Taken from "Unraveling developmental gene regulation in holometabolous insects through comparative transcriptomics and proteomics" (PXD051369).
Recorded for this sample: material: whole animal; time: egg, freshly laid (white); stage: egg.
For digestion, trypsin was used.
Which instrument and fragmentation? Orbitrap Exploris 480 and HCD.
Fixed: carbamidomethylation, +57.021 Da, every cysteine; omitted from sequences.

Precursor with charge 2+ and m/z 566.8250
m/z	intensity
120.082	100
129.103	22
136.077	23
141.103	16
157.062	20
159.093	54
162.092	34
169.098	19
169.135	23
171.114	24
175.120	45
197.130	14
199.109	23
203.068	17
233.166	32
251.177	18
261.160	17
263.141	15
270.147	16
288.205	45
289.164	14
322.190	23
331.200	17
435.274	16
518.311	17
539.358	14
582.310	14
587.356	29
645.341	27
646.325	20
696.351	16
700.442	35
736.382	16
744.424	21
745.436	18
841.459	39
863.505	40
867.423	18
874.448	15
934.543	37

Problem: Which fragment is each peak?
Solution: y1 +R = 175.120 | y5 = 587.356 | y6 +I = 700.442 | y7 +Y = 863.505 | y8 +A = 934.543 | b2 +TP = 199.109 | b3 +A = 270.147 | a2 = 171.114 | Y immonium = 136.077

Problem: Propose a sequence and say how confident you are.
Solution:
1) TPAYIEILGR 0.99

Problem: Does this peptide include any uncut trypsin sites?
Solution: None present.

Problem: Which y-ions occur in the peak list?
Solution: y1, y5, y6, y7 and y8.